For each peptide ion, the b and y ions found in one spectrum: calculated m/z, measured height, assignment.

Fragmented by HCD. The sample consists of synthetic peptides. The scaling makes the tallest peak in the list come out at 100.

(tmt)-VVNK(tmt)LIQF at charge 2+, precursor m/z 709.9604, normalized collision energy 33
294.145, Intensität 5 [y2]
329.239, Intensität 26 [b1]
428.307, Intensität 12 [b2]
450.308, Intensität 17 [b4 2+]
506.850, Intensität 55 [b5 2+]
542.350, Intensität 6 [b3]
563.392, Intensität 100 [b6 2+]
627.421, Intensität 82 [b7 2+]
877.571, Intensität 4 [y5]
899.608, Intensität 3 [b4]
991.614, Intensität 9 [y6]
1012.692, Intensität 4 [b5]
1090.682, Intensität 17 [y7]
1125.776, Intensität 6 [b6]

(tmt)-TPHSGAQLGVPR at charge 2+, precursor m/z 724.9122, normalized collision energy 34
175.119, Intensität 7 [y1]
272.172, Intensität 16 [y2]
331.218, Intensität 100 [b1]
371.240, Intensität 2 [y3]
390.714, Intensität 2 [b6 2+]
428.262, Intensität 7 [y4]
454.743, Intensität 11 [b7 2+]
511.281, Intensität 14 [y10 2+]
539.796, Intensität 21 [b9 2+]
541.346, Intensität 4 [y5]
559.807, Intensität 15 [y11 2+]
565.330, Intensität 7 [b3]
589.330, Intensität 7 [b10 2+]
652.362, Intensität 4 [b4]
669.404, Intensität 2 [y6]
709.383, Intensität 2 [b5]
780.420, Intensität 2 [b6]
797.463, Intensität 13 [y8]
884.495, Intensität 25 [y9]
908.479, Intensität 4 [b7]
1021.554, Intensität 8 [y10]
1078.584, Intensität 5 [b9]
1118.607, Intensität 80 [y11]
1177.653, Intensität 8 [b10]

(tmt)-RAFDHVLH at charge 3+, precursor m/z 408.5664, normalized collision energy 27
156.077, Intensität 100 [y1]
253.148, Intensität 1 [y4 2+]
269.161, Intensität 15 [y2]
360.206, Intensität 70 [b4 2+]
368.229, Intensität 1 [y3]
428.735, Intensität 92 [b5 2+]
478.269, Intensität 85 [b6 2+]
505.288, Intensität 5 [y4]
534.811, Intensität 64 [b7 2+]
719.404, Intensität 8 [b4]
856.463, Intensität 9 [b5]

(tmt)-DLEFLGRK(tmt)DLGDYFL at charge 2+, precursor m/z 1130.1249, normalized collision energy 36
279.170, Intensität 2 [y2]
345.197, Intensität 38 [b1]
458.281, Intensität 11 [b2]
587.324, Intensität 28 [b3]
709.432, Intensität 4 [b8 2+]
734.392, Intensität 16 [b4]
766.945, Intensität 58 [b9 2+]
823.488, Intensität 4 [b10 2+]
836.967, Intensität 4 [y12 2+]
847.476, Intensität 10 [b5]
851.998, Intensität 10 [b11 2+]
901.488, Intensität 26 [y13 2+]
909.512, Intensität 100 [b12 2+]
958.030, Intensität 17 [y14 2+]
991.043, Intensität 8 [b13 2+]
1060.599, Intensität 5 [b7]
1064.578, Intensität 4 [b14 2+]
1199.651, Intensität 4 [y8]
1412.774, Intensität 4 [y10]

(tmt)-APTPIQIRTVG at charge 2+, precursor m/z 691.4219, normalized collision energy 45
175.108, Intensität 3 [y2]
276.155, Intensität 2 [y3]
301.207, Intensität 100 [b1]
398.260, Intensität 10 [b2]
432.257, Intensität 13 [y4]
499.308, Intensität 71 [b3]
545.341, Intensität 12 [y5]
553.848, Intensität 5 [b8 2+]
596.361, Intensität 2 [b4]
604.372, Intensität 1 [b9 2+]
673.399, Intensität 11 [y6]
709.445, Intensität 25 [b5]
786.483, Intensität 4 [y7]
837.503, Intensität 13 [b6]
883.536, Intensität 20 [y8]
950.587, Intensität 3 [b7]
984.584, Intensität 3 [y9]
1081.636, Intensität 24 [y10]

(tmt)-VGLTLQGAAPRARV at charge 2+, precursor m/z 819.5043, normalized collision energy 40
274.187, Intensität 8 [y2]
329.239, Intensität 94 [b1]
345.224, Intensität 14 [y3]
386.260, Intensität 89 [b2]
499.344, Intensität 73 [b3]
598.378, Intensität 17 [y5]
600.392, Intensität 72 [b4]
647.396, Intensität 10 [b11 2+]
655.389, Intensität 14 [y13 2+]
669.415, Intensität 13 [y6]
682.914, Intensität 4 [b12 2+]
713.476, Intensität 31 [b5]
740.453, Intensität 100 [y7]
760.965, Intensität 46 [b13 2+]
797.474, Intensität 42 [y8]
841.534, Intensität 32 [b6]
898.556, Intensität 28 [b7]
925.533, Intensität 20 [y9]
969.593, Intensität 44 [b8]
1038.617, Intensität 11 [y10]
1040.630, Intensität 39 [b9]
1139.664, Intensität 14 [y11]
1252.748, Intensität 4 [y12]
1309.770, Intensität 28 [y13]
1364.821, Intensität 18 [b12]

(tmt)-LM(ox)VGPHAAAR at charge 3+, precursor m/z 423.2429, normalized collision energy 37
175.119, Intensität 32 [y1]
246.156, Intensität 8 [y2]
263.148, Intensität 26 [y5 2+]
311.675, Intensität 13 [y6 2+]
317.193, Intensität 27 [y3]
340.185, Intensität 7 [y7 2+]
343.254, Intensität 47 [b1]
388.230, Intensität 100 [y4]
389.720, Intensität 3 [y8 2+]
440.749, Intensität 3 [b6 2+]
476.268, Intensität 2 [b7 2+]
490.290, Intensität 36 [b2]
525.289, Intensität 46 [y5]
589.358, Intensität 4 [b3]
622.342, Intensität 17 [y6]
646.380, Intensität 15 [b4]
679.363, Intensität 17 [y7]
778.432, Intensität 4 [y8]

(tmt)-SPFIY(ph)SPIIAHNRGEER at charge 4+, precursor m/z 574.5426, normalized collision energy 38
175.119, Intensität 17 [y1]
304.162, Intensität 25 [y2]
317.202, Intensität 30 [b1]
361.188, Intensität 1 [y9 3+]
380.688, Intensität 3 [y6 2+]
414.255, Intensität 3 [b2]
431.234, Intensität 10 [y11 3+]
449.218, Intensität 10 [y7 2+]
460.244, Intensität 2 [y12 3+]
484.736, Intensität 31 [y8 2+]
490.226, Intensität 5 [y4]
541.279, Intensität 73 [y9 2+]
561.323, Intensität 100 [b3]
597.821, Intensität 33 [y10 2+]
646.347, Intensität 94 [y11 2+]
674.407, Intensität 72 [b4]
689.863, Intensität 44 [y12 2+]
811.378, Intensität 24 [y13 2+]
867.920, Intensität 2 [y14 2+]
917.437, Intensität 10 [b5]
1004.469, Intensität 7 [b6]

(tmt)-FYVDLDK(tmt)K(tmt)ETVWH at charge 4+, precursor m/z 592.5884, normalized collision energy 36
156.077, Intensität 100 [y1]
342.156, Intensität 19 [y2]
377.239, Intensität 8 [b1]
441.224, Intensität 1 [y3]
462.615, Intensität 6 [y7 3+]
538.652, Intensität 8 [y9 3+]
540.302, Intensität 10 [b2]
566.346, Intensität 3 [b8 3+]
609.360, Intensität 15 [b9 3+]
610.017, Intensität 6 [y11 3+]
639.370, Intensität 5 [b3]
643.043, Intensität 52 [b10 3+]
670.387, Intensität 12 [b7 2+]
676.066, Intensität 63 [b11 3+]
693.419, Intensität 1 [y7 2+]
738.092, Intensität 35 [b12 3+]
754.397, Intensität 21 [b4]
807.474, Intensität 1 [y9 2+]
864.988, Intensität 4 [y10 2+]
867.481, Intensität 1 [b5]
913.537, Intensität 1 [b9 2+]
914.522, Intensität 1 [y11 2+]
964.061, Intensität 1 [b10 2+]
982.508, Intensität 7 [b6]
996.054, Intensität 1 [y12 2+]
1013.595, Intensität 2 [b11 2+]
1028.573, Intensität 3 [y6]

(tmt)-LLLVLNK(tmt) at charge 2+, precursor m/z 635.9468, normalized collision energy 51
343.254, Intensität 100 [b1]
376.276, Intensität 21 [y1]
456.338, Intensität 77 [b2]
490.319, Intensität 16 [y2]
569.422, Intensität 38 [b3]
603.403, Intensität 8 [y3]
668.491, Intensität 8 [b4]
702.471, Intensität 4 [y4]
781.575, Intensität 1 [b5]

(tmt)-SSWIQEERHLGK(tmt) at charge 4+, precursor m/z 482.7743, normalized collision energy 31
273.694, Intensität 2 [y3 2+]
280.519, Intensität 5 [y5 3+]
317.202, Intensität 2 [b1]
376.276, Intensität 20 [y1]
404.234, Intensität 22 [b2]
409.233, Intensität 5 [y8 3+]
420.274, Intensität 7 [y5 2+]
433.297, Intensität 22 [y2]
446.928, Intensität 7 [y9 3+]
484.796, Intensität 17 [y6 2+]
546.381, Intensität 2 [y3]
549.317, Intensität 44 [y7 2+]
590.314, Intensität 76 [b3]
613.346, Intensität 100 [y8 2+]
623.325, Intensität 7 [b8 2+]
669.888, Intensität 15 [y9 2+]
683.440, Intensität 5 [y4]
691.854, Intensität 15 [b9 2+]
703.398, Intensität 12 [b4]

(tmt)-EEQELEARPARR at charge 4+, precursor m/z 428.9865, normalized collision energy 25
175.119, Intensität 16 [y1]
242.821, Intensität 15 [y6 3+]
250.159, Intensität 1 [y4 2+]
285.835, Intensität 3 [y7 3+]
323.530, Intensität 34 [y8 3+]
331.220, Intensität 2 [y2]
359.213, Intensität 18 [b1]
363.728, Intensität 28 [y6 2+]
366.544, Intensität 6 [y9 3+]
409.230, Intensität 4 [y10 3+]
428.249, Intensität 96 [y7 2+]
484.791, Intensität 100 [y8 2+]
488.255, Intensität 41 [b2]
499.310, Intensität 3 [y4]
513.609, Intensität 5 [b11 3+]
549.312, Intensität 56 [y9 2+]
613.342, Intensität 4 [y10 2+]
616.314, Intensität 43 [b3]
677.863, Intensität 2 [y11 2+]
745.357, Intensität 42 [b4]
858.441, Intensität 1 [b5]
987.483, Intensität 1 [b6]